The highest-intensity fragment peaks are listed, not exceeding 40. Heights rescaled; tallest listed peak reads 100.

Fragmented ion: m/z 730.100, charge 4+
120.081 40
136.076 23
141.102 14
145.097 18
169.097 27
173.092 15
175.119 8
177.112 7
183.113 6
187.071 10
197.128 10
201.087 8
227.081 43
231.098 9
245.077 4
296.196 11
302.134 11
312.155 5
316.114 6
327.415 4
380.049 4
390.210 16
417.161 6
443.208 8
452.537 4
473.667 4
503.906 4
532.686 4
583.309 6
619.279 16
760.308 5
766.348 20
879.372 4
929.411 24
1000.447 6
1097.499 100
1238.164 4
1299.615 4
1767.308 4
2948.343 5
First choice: TAEDYLGEEVTEAVITVPAYFNDSQR (fairly high, 90%)
Modifications: none
Explained intensity: 76%
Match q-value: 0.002
Residues the ladder does not order: T1-A2, Y5-E8, E9-V17, N22-D23, S24-Q25
Identified fragments:
120.08  immonium F
136.08  immonium Y
141.10  internal PA-CO
145.10  a_2
169.10  internal PA
173.09  b_2
175.12  y_1
187.07  internal GE
197.13  internal VP
201.09  internal AE
231.10  internal TE
245.08  internal ED
302.13  b_3
316.11  internal AED
390.21  y_3
417.16  b_4
619.28  y_5
766.35  y_6
879.37  b_8
929.41  y_7
1000.45  y_8
1097.50  y_9
1299.62  y_23-H2O²⁺

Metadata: Protein digestion was performed with trypsin. Acquisition instrument: Orbitrap Exploris 480. Fragment m/z values are singly charged equivalents where a charge could be assigned, and as recorded otherwise.